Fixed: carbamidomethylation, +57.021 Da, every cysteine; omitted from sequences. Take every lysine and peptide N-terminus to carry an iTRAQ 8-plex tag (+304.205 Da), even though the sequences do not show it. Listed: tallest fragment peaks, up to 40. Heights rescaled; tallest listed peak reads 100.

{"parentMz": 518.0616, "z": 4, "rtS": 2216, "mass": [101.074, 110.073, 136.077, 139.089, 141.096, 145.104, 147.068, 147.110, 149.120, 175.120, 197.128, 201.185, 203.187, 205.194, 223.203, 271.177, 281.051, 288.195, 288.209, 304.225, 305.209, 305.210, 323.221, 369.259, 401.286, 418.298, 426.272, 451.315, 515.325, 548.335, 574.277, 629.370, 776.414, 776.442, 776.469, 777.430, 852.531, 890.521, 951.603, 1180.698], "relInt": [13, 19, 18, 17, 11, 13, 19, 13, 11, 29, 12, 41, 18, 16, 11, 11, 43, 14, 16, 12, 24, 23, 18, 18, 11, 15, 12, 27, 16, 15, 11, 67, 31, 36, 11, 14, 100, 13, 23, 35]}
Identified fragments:
m/z 175.120: y1
m/z 401.286: y3
m/z 515.325: y4
m/z 629.370: y5
m/z 776.442: y6
m/z 369.259: b1^2
m/z 852.531: b2
m/z 951.603: b3
m/z 1180.698: b5
m/z 271.177: y2-17
m/z 305.210: intact tag
Hits:
- KDVTQIFNNILR (confidence 0.99)
Precursor mass error: -3.9 ppm; Matched intensity: 42%; Backbone bonds with an ion: 9 of 11; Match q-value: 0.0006; Organism: Felis catus; Neutral mass: 2068.217 Da; Stretches of unproven order: T4-Q5

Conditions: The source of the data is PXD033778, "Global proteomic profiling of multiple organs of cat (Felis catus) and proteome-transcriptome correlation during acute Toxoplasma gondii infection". The sample derives from Felis catus. Recorded for this sample: time: 7 days post-infection. The protease here was trypsin. Note that the instrument was TripleTOF 5600.